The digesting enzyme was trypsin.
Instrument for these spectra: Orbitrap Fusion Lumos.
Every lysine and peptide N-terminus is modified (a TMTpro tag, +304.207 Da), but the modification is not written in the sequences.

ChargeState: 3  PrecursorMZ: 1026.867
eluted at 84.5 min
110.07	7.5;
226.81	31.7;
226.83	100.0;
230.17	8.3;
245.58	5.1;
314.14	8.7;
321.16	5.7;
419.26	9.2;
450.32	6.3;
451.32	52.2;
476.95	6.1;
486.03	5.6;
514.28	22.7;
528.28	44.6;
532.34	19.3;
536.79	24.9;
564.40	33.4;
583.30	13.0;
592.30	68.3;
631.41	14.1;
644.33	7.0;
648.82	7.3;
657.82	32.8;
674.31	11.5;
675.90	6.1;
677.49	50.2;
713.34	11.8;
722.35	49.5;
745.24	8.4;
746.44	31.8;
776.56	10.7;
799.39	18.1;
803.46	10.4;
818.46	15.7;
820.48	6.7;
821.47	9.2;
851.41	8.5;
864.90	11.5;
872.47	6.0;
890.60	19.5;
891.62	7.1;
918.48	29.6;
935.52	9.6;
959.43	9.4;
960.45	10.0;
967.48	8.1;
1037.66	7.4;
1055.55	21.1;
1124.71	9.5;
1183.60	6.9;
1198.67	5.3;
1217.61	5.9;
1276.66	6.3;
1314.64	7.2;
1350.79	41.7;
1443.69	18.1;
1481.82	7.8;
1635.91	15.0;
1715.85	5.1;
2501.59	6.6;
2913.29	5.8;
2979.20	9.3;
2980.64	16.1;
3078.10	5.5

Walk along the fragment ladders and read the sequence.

A neutral mass of 3077.579 Da follows from the precursor at m/z 1026.867 with charge 3+.

y ladder from the C-terminus, baseline water + proton = 19.018:
y1 451.32: +432.30 = K(+304.21)
y2 564.40: +113.08 = L/I
y3 677.49: +113.09 = L/I
y4 776.56: +99.07 = V
y5 890.60: +114.04 = N
y6 1037.66: +147.06 = F
y7 1124.71: +87.05 = S
y9 1350.79: +226.08 = a gap consistent with E + P
y10 1481.82: +131.03 = M
y12 1635.91: +154.09 = a gap consistent with G + P
Beyond the last y ion, up to the whole peptide (MH+): 1442.68 = an unread stretch

Reading from the N-terminal end, the b series starts at a proton (1.007):
b1 419.26: +418.25 = N with the terminal +304.21
b2 532.34: +113.08 = L/I
b3 631.41: +99.07 = V
b4 746.44: +115.03 = D
b5 803.46: +57.02 = G
b6 918.48: +115.02 = maybe D
b7 1055.55: +137.07 = H
b8 1183.60: +128.05 = Q
b9 1314.64: +131.04 = M
b10 1443.69: +129.05 = E

Partial sequence: NLVDG{115.02}HQME{154.09}M{226.08}SFNVLLK. Mass does not tell L from I, so L stands for either.

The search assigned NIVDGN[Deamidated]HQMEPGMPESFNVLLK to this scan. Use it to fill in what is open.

115.02: N[Deamidated], 115.027 by calculation
154.09: PG, 154.074 by calculation
226.08: PE, 226.095 by calculation
The whole peptide comes to 3077.581 Da, against 3077.579 measured.

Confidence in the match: high
Labelled peaks:
immonium H: 110.07
internal PES: 314.14
b1: 419.26
y1: 451.32
b7^2: 528.28
b2: 532.34
y2: 564.40
b8-H2O^2: 583.30
b8^2: 592.30
b3: 631.41
b9-H2O^2: 648.82
b9^2: 657.82
internal PESFNV: 674.31
y9^2: 675.90
y3: 677.49
b10-H2O^2: 713.34
b10^2: 722.35
b4: 746.44
y4: 776.56
b12^2: 799.39
b5: 803.46
y12^2: 818.46
b13^2: 864.90
y5: 890.60
b6: 918.48
y6: 1037.66
b7: 1055.55
y7: 1124.71
b8: 1183.60
b9: 1314.64
y9: 1350.79
b10: 1443.69
y10: 1481.82
y12: 1635.91